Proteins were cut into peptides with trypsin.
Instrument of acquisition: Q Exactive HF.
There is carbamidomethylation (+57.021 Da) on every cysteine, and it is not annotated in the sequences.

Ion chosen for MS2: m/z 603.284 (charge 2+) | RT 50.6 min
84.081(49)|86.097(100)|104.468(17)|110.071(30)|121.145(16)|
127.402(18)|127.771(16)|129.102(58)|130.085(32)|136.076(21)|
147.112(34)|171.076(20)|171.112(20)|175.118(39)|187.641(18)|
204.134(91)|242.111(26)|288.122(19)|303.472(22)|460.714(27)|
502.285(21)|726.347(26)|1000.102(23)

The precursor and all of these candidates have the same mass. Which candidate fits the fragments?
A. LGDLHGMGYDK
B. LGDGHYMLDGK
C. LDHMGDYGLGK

B - LGDGHYMLDGK. Matched b and y ions stand at 3 for A, 5 for B and 2 for C.

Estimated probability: 0.99
Labelled peaks: {"immonium K-NH3": 84.081, "immonium L/I": 86.097, "immonium H": 110.071, "y1-H2O": 129.102, "y1-NH3": 130.085, "immonium Y": 136.076, "y1": 147.112, "b2": 171.112, "y2": 204.134, "y8^2+": 460.714, "y6": 726.347}